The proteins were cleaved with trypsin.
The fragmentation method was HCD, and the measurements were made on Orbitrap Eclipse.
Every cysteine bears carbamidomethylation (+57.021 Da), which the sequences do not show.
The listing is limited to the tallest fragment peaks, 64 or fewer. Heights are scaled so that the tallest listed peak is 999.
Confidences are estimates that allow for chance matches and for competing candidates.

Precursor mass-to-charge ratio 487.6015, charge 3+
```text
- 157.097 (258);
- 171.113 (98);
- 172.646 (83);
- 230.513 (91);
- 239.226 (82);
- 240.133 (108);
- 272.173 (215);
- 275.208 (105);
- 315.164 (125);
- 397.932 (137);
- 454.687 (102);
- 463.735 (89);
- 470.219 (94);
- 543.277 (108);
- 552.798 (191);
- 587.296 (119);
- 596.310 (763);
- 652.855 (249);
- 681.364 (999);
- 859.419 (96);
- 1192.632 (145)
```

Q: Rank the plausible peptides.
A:
  VGISTENKEVEKK: high, 99%

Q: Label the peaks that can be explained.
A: 275.208 y2; 552.798 y9^2; 596.310 y10^2; 652.855 y11^2; 681.364 y12^2; 157.097 b2; 587.296 b6; 171.113 int GI

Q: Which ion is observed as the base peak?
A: The peak at m/z 681.364 belongs to y12^2, i.e. the last 12 residues (GISTENKEVEKK), charge 2+.

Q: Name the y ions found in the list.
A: y2, y9, y10, y11 and y12.